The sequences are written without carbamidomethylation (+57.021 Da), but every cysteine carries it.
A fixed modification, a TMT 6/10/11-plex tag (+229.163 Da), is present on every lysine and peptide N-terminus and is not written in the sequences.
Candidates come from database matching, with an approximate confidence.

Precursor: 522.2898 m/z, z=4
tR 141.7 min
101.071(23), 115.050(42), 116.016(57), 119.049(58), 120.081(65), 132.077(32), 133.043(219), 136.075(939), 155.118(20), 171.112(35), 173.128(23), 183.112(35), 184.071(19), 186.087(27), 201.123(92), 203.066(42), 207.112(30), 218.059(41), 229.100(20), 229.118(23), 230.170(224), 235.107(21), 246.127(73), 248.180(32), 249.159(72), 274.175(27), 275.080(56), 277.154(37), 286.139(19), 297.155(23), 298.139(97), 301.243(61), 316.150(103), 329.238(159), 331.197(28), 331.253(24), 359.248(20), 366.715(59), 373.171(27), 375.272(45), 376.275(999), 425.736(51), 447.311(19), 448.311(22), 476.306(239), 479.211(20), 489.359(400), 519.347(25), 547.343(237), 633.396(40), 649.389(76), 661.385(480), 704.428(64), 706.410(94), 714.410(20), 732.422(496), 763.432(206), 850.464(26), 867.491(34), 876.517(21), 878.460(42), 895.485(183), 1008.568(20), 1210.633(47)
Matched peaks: 115.050: GG internal, 120.081: imm(F), 133.043: imm(C(cam)), 136.075: imm(Y), 171.112: LG internal, 173.128: LS-CO internal, 183.112: LS-H2O internal, 186.087: AN internal, 201.123: LS internal, 203.066: SD internal, 207.112: AY-CO internal, 218.059: GC internal, 229.118: DL internal, 230.170: intact tag, 235.107: AY internal, 249.159: YL-CO internal, 275.080: GGC internal, 277.154: YL internal, 286.139: DLG internal, 298.139: LSD-H2O internal, 301.243: a1+, 316.150: LSD internal, 329.238: b1+, 359.248: y1-NH3+, 373.171: SDLG internal, 376.275: y1+, 448.311: a2+, 476.306: b2+, 479.211: YLSD internal, 489.359: y2+, 519.347: a3+, 547.343: b3+, 649.389: y3+, 661.385: b4+, 704.428: a5+, 706.410: y4+, 714.410: b5-H2O+, 732.422: b5+, 763.432: y5+, 867.491: a6+, 876.517: y6+, 878.460: b6-NH3+, 895.485: b6+, 1008.568: b7+, 1210.633: b9+
Candidate: VFANAYLSDLGGCIK
Assignment confidence: 99%
Competing matches: none close
Chemical formula: C89[13C]8H154N20[15N]2O26S | Calculated monoisotopic mass: 2085.1334 Da | Intensity explained: 90% | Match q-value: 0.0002 | Source protein: Aldehyde dehydrogenase 1A1 (Aldh1a1, P24549) | Residues: 114-128 | Species: Mus musculus | Observed mass: 2085.130 Da

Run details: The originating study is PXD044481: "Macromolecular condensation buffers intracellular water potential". Sample species: Mus musculus. Recorded for this sample: material: primary lung fibroblasts; tmt channels: control, hypoosmotic, hyperosmotic, low temperature, high temperature (duplicates) mixed in one run. Cleaved with trypsin. Setup: Q Exactive, HCD.